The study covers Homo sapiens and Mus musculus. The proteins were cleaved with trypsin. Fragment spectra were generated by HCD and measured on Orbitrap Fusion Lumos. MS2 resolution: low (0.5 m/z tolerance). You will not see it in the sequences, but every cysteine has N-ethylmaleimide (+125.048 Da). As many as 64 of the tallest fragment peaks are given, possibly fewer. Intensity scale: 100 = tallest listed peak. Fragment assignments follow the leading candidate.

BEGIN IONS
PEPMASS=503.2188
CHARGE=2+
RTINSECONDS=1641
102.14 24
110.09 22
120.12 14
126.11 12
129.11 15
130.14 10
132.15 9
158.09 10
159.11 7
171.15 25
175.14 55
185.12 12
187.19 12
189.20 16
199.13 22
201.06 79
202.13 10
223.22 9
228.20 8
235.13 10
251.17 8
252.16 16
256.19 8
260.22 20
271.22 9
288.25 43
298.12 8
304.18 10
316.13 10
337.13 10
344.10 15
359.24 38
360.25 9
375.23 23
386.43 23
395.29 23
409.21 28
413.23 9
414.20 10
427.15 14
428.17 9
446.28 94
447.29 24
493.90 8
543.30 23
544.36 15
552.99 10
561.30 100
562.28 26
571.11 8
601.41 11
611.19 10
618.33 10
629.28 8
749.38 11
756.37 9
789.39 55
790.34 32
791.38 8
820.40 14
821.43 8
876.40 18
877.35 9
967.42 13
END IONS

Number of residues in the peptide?
It contains 8 residues.

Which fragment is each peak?
175.14 (y1 +R) | 288.25 (y2 +L) | 359.24 (y3 +A) | 446.28 (y4 +S) | 561.30 (y5 +D) | 789.39 (y6 +C) | 395.29 (y6++) | 876.40 (y7 +S) | 158.09 (y1-NH3) | 271.22 (y2-NH3) | 543.30 (y5-H2O) | 199.13 (b2-H2O) | 427.15 (b3-H2O) | 629.28 (b5-H2O) | 102.14 (a1) | 360.25 (y3 iso1) | 447.29 (y4 iso1) | 562.28 (y5 iso1) | 790.34 (y6 iso1) | 877.35 (y7 iso1)

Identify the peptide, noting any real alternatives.
ESCDSALR (0.99)

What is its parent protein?
F-actin-capping protein subunit alpha-1 (CAPZA1, P52907, Homo sapiens), residues 122 to 129; it is shared, with other genes numbering 1.

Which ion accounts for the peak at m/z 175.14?
The peak at m/z 175.14 is assigned to y1, which represents the last residue (R), charge 1+.

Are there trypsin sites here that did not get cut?
Zero.